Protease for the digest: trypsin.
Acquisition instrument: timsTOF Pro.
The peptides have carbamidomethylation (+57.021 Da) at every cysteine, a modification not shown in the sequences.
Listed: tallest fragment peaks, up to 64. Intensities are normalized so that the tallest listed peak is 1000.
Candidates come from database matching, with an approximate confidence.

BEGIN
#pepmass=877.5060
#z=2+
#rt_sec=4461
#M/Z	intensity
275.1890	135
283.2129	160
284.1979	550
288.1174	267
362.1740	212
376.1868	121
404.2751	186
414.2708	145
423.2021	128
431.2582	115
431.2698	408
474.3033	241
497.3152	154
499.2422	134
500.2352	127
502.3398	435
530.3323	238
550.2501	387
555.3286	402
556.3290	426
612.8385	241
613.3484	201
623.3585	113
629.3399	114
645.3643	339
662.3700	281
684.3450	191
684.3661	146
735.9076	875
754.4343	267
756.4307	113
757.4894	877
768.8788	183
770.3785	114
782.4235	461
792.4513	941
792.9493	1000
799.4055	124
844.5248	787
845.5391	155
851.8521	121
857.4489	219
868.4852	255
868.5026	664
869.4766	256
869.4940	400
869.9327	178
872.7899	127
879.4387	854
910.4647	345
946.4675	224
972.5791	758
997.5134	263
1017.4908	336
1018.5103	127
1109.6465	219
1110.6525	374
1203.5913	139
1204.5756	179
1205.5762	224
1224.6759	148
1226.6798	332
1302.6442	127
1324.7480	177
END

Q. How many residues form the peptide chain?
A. Length: 16 residues.

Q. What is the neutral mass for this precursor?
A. Mass (neutral) 1752.997 Da, computed as (m/z − 1.00728) × 2.

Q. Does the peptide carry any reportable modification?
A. The answer is no.

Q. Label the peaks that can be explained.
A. y14++ M+1 792.9493 | y14++ 792.4513 | y7+ 757.4894 | y13++ 735.9076 | y8+ 844.5248 | y9+ 972.5791 | precursor-H2O++ 868.5026 | b3+ 284.1979 | b7+ 782.4235 | a5+ 502.3398 | b4+ 431.2698 | y10++ 555.3286 | b8+ 910.4647 | b6+ 645.3643 | y12++ 662.3700 | b9+ 997.5134 | y4+ 474.3033 | y11++ 612.8385 | b5+ 530.3323 | y10+ 1109.6465 | int. FVD 362.1740 | y11+ 1224.6759 | b13++ 684.3661

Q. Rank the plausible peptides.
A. AVLFVDHQSGLLSLVR (99%)

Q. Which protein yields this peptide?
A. Isochorismatase-like domain-containing protein (EDS130_LOCUS29254, A0A814PAB9, Adineta ricciae), residues 14 to 29; number of other genes with the same peptide: 1.

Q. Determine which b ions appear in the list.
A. b3, b4, b5, b6, b7, b8, b9 and b13.